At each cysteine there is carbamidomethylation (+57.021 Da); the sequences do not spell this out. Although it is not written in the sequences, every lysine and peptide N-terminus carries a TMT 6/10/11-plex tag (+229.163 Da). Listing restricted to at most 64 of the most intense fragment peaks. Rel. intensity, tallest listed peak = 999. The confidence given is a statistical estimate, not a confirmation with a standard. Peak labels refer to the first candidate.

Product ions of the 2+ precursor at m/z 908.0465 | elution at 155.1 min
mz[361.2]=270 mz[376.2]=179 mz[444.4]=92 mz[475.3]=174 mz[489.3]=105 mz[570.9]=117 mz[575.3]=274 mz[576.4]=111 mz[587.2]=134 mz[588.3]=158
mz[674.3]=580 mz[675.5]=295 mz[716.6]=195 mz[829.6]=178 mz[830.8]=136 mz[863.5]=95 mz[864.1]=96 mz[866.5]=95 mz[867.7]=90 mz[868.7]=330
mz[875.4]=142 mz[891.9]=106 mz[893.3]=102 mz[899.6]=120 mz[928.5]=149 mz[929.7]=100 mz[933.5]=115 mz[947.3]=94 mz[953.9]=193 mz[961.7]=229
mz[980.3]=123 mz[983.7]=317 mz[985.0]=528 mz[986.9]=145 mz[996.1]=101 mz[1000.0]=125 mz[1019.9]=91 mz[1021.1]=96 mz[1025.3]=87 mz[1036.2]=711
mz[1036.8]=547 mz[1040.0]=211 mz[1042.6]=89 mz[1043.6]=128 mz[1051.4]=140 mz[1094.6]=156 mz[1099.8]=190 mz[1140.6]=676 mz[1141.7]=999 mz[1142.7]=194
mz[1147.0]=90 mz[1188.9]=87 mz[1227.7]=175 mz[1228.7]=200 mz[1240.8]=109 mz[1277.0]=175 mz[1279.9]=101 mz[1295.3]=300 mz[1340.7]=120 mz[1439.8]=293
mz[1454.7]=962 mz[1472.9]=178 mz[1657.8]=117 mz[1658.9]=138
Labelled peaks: y1 376.2, y2 475.3, y3 588.3, y4 716.6, y5 829.6, y6 928.5, y7 1042.6, y8 1141.7, y9 1228.7, y11 1454.7, b1 361.2, b3 587.2, b4 674.3, b8 1099.8, b9 1227.7, b10 1340.7, b11 1439.8, b4 isotope 675.5, y8 isotope 1142.7
Candidate: MPESVNVLQIVK
ID confidence: 99%
Competing matches: none
Mods: only the fixed ones; Chemical formula: C76[13C]8H145N17[15N]2O22S; Calculated mass: 1814.0741 Da; Error: +2.4 ppm; Bonds covered: 10 of 11; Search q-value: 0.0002; Taxon: Homo sapiens; Order not fixed by the main ion series: P2-E3

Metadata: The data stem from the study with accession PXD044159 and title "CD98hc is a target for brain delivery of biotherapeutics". Sample organism: Homo sapiens. Digestion enzyme: trypsin. Fragment spectra were generated by CID and measured on Orbitrap Fusion. Fragment m/z values are accurate only to about 0.5.